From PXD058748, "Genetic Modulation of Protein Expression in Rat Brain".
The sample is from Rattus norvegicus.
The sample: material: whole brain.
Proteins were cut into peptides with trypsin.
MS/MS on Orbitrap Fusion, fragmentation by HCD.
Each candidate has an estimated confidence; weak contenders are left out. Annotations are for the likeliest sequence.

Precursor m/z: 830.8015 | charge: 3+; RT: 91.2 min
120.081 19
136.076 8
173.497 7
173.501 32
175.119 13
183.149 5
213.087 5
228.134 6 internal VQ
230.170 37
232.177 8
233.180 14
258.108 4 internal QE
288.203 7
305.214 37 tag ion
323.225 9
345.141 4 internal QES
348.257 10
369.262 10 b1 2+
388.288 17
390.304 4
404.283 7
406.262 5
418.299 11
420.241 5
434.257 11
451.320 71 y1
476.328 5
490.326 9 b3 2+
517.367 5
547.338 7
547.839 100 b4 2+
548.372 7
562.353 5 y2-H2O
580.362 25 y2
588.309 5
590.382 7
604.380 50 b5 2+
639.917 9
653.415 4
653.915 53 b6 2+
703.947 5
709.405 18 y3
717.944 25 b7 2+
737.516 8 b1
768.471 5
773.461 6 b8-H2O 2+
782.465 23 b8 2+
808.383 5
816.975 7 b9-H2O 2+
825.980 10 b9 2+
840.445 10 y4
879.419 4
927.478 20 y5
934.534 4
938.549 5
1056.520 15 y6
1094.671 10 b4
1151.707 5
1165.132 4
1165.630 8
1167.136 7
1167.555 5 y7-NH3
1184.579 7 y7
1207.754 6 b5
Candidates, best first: {"(tmtpro)-K(tmtpro)LEDLVQESMEEK(tmtpro)": "confident"}
Formula: C90[13C]21H187N19[15N]6O35S
Calculated monoisotopic mass: 2489.3869 Da
Intensity explained: 62%
Source protein: Dystonin (Dst, A0ABK0LDQ5)
Position in protein: 1020-1032
Organism: Rattus norvegicus
Precursor neutral mass: 2489.383 Da